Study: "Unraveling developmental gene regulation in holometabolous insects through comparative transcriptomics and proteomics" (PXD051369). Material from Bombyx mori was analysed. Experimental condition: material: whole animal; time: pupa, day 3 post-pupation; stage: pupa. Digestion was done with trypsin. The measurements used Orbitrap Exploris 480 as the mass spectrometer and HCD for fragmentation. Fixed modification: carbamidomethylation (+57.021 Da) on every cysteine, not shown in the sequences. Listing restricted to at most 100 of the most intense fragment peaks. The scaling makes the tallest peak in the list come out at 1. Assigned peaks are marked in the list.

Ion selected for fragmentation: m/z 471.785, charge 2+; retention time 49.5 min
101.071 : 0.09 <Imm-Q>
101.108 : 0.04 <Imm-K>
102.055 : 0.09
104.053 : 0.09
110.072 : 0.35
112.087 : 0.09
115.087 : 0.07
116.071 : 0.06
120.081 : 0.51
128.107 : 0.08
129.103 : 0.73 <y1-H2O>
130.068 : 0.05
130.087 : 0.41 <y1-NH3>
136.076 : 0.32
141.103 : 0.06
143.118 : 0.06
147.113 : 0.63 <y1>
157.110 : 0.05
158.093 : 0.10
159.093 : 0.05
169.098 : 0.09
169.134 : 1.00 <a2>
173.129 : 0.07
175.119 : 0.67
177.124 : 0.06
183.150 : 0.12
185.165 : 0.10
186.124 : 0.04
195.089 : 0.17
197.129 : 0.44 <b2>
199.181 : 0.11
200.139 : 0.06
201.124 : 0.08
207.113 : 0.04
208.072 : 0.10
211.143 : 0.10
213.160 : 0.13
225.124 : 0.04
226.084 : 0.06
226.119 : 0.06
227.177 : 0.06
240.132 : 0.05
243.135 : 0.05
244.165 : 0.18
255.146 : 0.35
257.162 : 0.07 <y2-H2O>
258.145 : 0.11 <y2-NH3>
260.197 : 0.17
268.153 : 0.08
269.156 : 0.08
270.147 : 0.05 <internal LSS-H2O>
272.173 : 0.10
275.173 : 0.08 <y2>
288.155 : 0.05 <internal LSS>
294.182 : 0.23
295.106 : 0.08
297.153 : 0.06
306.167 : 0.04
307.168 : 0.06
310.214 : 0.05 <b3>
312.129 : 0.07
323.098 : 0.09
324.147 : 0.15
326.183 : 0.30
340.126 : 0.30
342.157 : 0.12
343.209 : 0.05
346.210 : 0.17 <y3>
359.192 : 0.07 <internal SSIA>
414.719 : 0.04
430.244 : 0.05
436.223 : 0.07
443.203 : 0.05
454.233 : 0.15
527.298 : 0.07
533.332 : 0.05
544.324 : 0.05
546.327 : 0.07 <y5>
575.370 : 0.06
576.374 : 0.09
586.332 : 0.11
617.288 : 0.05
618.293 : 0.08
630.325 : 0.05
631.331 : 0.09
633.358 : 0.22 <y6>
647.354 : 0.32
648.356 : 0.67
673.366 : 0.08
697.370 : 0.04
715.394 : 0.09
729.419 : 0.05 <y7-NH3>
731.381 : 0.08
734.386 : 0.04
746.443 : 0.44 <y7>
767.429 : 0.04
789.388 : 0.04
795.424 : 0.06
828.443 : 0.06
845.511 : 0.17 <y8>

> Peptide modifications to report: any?
No modification to report.

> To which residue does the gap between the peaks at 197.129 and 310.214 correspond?
The gap amounts to 113.085; the matching residue is leucine or isoleucine (L/I) at residue mass 113.084.

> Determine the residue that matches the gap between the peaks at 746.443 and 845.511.
They sit 99.068 apart, and that matches valine (V) (residue mass 99.068).

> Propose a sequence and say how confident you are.
PVLSSIAQK (prob. 0.99)

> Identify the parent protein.
3DE-3beta-reductase (101735876, A0A1B2G267), residues 249 to 257.